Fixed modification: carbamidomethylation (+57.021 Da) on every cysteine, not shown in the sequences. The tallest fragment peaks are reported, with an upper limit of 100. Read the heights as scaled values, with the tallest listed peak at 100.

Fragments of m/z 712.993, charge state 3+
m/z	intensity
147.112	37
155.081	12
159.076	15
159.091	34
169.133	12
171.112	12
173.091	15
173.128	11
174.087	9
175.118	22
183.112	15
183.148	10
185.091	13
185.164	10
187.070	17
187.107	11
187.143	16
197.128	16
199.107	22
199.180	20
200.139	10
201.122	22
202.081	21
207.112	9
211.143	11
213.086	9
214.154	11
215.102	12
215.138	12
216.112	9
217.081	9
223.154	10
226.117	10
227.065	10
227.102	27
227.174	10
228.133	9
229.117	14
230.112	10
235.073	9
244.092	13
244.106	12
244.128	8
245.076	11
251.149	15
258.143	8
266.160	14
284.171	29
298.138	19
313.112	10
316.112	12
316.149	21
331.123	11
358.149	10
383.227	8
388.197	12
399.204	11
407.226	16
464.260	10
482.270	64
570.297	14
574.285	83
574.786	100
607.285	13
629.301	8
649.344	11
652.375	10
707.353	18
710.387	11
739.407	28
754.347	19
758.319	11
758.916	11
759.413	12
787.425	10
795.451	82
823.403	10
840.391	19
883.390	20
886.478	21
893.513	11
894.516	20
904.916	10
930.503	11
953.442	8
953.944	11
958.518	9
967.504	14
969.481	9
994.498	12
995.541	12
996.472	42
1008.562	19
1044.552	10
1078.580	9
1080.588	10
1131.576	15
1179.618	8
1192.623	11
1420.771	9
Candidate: NSEMNMGELSSAFSAVPTHK (99%)
Modifications: none
Peak identities: y1+ (147.11) | y2+ (284.17) | y4+ (482.27) | y6+ (652.38) | y7+ (739.41) | y8+ (886.48) | y10+ (1044.55) | y11+ (1131.58) | b2+ (202.08) | b3+ (331.12) | y2-H2O+ (266.16) | y4-H2O+ (464.26) | y14-NH3++ (707.35) | b3-H2O+ (313.11) | a2+ (174.09)

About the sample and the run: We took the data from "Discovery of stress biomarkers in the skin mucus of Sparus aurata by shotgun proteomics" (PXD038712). The sample was sourced from Sparus aurata. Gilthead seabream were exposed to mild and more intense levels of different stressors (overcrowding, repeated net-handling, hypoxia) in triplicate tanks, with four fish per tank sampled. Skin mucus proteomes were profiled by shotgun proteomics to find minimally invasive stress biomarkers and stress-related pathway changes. Experimental condition: material: skin mucus; treatment: hypoxia. Enzyme: trypsin. For these measurements the instrument was Q Exactive.